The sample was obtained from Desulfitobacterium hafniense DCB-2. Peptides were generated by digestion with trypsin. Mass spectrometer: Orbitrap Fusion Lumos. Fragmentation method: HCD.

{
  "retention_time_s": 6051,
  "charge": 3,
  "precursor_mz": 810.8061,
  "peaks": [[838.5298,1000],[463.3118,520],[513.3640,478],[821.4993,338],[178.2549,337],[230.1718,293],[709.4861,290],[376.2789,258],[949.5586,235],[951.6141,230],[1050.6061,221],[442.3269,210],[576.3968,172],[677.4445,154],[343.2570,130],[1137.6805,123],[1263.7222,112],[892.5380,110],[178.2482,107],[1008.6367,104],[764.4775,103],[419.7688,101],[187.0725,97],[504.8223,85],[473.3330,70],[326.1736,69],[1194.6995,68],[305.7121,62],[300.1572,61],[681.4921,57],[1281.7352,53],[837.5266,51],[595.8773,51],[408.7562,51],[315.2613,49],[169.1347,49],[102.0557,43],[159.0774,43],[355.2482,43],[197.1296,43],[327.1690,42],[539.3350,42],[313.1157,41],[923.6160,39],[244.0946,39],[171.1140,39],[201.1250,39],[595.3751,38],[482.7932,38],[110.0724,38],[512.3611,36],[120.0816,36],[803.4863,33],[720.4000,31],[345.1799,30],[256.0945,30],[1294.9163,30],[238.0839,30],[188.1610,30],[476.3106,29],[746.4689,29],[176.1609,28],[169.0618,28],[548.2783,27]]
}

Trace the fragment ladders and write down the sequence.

Precursor record: m/z 810.8061 | charge 3+ | neutral mass 2429.396 Da.

y-ion ladder, read starting at the C-terminus, from H2O plus a proton (19.018):
y1 376.2789: +357.2611 = K(+229.16)
y2 463.3118: +87.0329 = S
y3 576.3968: +113.0850 = L/I
y4 677.4445: +101.0477 = T
y5 764.4775: +87.0330 = S
y6 821.4993: +57.0218 = G
y7 892.5380: +71.0387 = A
y8 949.5586: +57.0206 = G
y9 1050.6061: +101.0475 = T
Spacing between the final y ion and MH+: 1379.80 = a stretch of undetermined residues

The b ions, taken from the N-terminus, build up from a proton (1.007):
b1 343.2570: +342.2497 = L/I with the terminal +229.16
b2 442.3269: +99.0699 = V
b3 513.3640: +71.0371 = A
b5 709.4861: +196.1221 = possibly P + V
b6 838.5298: +129.0437 = E
b7 951.6141: +113.0843 = L/I
b8 1008.6367: +57.0226 = G
b9 1137.6805: +129.0438 = E
b10 1194.6995: +57.0190 = G
b11 1281.7352: +87.0357 = S

From b 1281.7352, y 1050.6061 and the neutral mass: 99.07 = V

These singly charged ions give only part of the sequence: (tmt)-LVA{196.1221}ELGEGSVTGAGSTLSK(tmt). L = Leu or Ile.

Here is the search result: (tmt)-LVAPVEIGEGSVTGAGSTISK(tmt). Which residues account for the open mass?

- PV: calculated 196.121, observed 196.1221
Peptide mass: 2429.378 Da (calculated).

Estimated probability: 99%
Labelled peaks: b6 (838.5298), y2 (463.3118), b3 (513.3640), y6 (821.4993), intact tag (230.1718), b5 (709.4861), y1 (376.2789), y8 (949.5586), b7 (951.6141), y9 (1050.6061), b2 (442.3269), y3 (576.3968), y4 (677.4445), b1 (343.2570), b9 (1137.6805), b11-H2O (1263.7222), y7 (892.5380), b8 (1008.6367), y5 (764.4775), internal-GE (187.0725), internal-PVE (326.1736), b10 (1194.6995), internal-EIG (300.1572), a5 (681.4921), b11 (1281.7352), a1 (315.2613), internal-PV-CO (169.1347), Imm-E (102.0557), internal-TG (159.0774), internal-PV (197.1296), a7 (923.6160), internal-GEG (244.0946), internal-VA (171.1140), internal-VT (201.1250), y6-H2O (803.4863), internal-GSVT (345.1799), y5-H2O (746.4689), internal-GE-H2O (169.0618)